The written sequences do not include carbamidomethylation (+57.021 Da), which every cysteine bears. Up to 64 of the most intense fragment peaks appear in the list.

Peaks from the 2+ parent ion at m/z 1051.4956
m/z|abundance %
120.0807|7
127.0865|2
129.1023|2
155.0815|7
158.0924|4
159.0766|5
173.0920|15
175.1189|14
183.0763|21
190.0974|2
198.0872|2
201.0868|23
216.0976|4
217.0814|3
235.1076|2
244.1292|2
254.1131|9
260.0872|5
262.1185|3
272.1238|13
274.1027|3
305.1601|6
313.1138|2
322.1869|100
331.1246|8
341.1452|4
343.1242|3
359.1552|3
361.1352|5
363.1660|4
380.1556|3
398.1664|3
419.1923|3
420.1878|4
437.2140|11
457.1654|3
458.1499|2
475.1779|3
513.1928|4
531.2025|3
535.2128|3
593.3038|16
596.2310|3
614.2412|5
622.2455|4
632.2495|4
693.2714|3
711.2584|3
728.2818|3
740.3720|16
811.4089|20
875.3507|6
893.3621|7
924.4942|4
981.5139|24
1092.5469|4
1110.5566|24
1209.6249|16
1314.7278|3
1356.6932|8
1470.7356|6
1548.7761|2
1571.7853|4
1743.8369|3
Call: [Acetyl]-SAASGDTNFVEGLAFGVDFR
ID confidence: 0.80
Precursor neutral mass: 2100.977 Da
Peak annotations:
322.1869	y2+
981.5139	y9+
1110.5566	y10+
201.0868	b2+
183.0763	b2-H2O+
811.4089	y7+
1209.6249	y11+
593.3038	y5+
740.3720	y6+
173.0920	a2+
175.1189	y1+
272.1238	b3+
437.2140	y3+
254.1131	b3-H2O+
1356.6932	y12+
331.1246	int DTN
893.3621	b9+
120.0807	imm F
305.1601	y2-NH3+
875.3507	b9-H2O+
1470.7356	y13+
614.2412	b7-H2O+
361.1352	int SGDT
159.0766	int AS
260.0872	int SGD
216.0976	int TN
1571.7853	y14+
632.2495	b7+
158.0924	y1-NH3+
341.1452	b4-H2O+
924.4942	y8+
513.1928	b6-H2O+
363.1660	int TNF
420.1878	y3-NH3+
1092.5469	y10-H2O+
217.0814	int DT
359.1552	b4+
531.2025	b6+
398.1664	b5-H2O+
274.1027	int GDT
728.2818	b8-H2O+
419.1923	int FGVD
262.1185	int NF
1743.8369	y16+
313.1138	int DTN-H2O
244.1292	a3+
198.0872	int TN-H2O

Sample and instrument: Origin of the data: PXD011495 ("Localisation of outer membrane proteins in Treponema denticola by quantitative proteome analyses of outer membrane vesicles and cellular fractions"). The sample originates from Treponema denticola ATCC 35405. The sample: strain: ATCC 35405. Enzymatic digestion was performed using trypsin. Note that the instrument was Q Exactive.